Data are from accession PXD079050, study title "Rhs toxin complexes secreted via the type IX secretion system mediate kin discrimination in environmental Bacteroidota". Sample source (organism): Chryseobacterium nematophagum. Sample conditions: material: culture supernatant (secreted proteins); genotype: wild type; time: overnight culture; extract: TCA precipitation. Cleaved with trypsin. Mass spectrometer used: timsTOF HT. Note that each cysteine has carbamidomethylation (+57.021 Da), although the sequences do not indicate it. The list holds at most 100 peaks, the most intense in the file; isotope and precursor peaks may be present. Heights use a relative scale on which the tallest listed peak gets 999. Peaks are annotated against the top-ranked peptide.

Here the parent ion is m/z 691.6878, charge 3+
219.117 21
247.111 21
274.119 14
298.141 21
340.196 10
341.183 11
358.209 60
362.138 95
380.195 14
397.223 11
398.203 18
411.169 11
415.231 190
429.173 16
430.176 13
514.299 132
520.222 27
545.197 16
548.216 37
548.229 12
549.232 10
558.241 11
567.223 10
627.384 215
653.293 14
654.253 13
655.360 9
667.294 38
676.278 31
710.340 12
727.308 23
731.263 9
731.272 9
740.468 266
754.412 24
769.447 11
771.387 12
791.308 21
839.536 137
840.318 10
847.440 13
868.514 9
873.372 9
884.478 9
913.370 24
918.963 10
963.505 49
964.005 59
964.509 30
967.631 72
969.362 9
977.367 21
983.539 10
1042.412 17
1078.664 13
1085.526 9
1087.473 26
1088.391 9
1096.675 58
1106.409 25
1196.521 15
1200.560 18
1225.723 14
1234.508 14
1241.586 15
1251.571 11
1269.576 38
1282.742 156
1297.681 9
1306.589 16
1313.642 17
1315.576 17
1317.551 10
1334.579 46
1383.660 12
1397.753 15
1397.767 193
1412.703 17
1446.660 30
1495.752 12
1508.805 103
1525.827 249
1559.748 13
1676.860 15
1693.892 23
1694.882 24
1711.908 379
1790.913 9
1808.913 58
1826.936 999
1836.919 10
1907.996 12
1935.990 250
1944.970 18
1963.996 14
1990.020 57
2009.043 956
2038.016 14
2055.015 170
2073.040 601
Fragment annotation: 358.209: y3, 415.231: y4, 514.299: y5, 627.384: y6, 740.468: y7, 839.536: y8, 967.631: y9, 1096.675: y10, 1225.723: y11, 1282.742: y12, 1397.767: y13, 1525.827: y14, 1711.908: y15, 1826.936: y16, 963.505: y17^2+, 247.111: b2, 362.138: b3, 548.216: b4, 676.278: b5, 791.308: b6, 977.367: b8, 1106.409: b9, 1234.508: b10, 667.294: b11^2+, 1446.660: b12, 1559.748: b13, 340.196: y3-H2O, 341.183: y3-NH3, 397.223: y4-H2O, 398.203: y4-NH3, 1078.664: y10-H2O, 1508.805: y14-NH3, 754.412: y14-H2O^2+, 1693.892: y15-H2O, 1808.913: y16-H2O, 1907.996: y17-H2O, 298.141: b3-CH4SO, 727.308: b6-CH4SO, 913.370: b8-CH4SO, 1042.412: b9-CH4SO, 1269.576: b11-CH4SO, 1315.576: b11-H2O, 1495.752: b13-CH4SO, 219.117: a2, 520.222: a4, 2073.040: p, 430.176: int(DWQ), 545.197: int(DWQD), 964.005: y17^2+ M+1, 964.509: y17^2+ M+2, 1694.882: y15-H2O M+1
Rank 1: M[Oxidation]VDWQDGEEKVIIVGPNK
Estimated probability: 0.99
Lower-ranked matches: none
Mods: oxidation on M1
Chemical formula: C91H145N23O30S
Explained intensity: 70%
Neutral mass: 2072.042 Da
Residues the ladder does not order: P16-K18